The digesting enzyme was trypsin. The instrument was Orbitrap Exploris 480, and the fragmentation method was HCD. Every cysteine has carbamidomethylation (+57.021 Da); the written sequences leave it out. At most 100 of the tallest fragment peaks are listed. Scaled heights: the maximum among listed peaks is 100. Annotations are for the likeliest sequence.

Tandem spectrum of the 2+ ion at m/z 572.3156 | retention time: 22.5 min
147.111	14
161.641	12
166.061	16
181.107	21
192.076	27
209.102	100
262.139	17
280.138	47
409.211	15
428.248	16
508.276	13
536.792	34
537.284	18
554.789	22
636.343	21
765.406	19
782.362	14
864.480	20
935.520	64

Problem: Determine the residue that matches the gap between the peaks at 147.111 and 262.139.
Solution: Here the gap is 115.028, a match for aspartate (D) with its residue mass of 115.027.

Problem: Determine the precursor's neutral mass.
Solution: Multiplying (m/z − 1.00728) by 2 gives a neutral mass of 1142.617 Da.

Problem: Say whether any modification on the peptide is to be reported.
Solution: Modifications to report: none.

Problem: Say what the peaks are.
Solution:
147.111,y(1) +K
262.139,y(2) +D
409.211,y(3) +F
508.276,y(4) +V
765.406,y(7) +SAV
864.480,y(8) +V
935.520,y(9) +A
536.792,y(10)(2+) +H
209.102,b(2) +AH
280.138,b(3) +A
537.284,b(6) +VSA
636.343,b(7) +V
181.107,a(2)

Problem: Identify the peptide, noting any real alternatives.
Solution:
  AHAVSAVVFDK | strong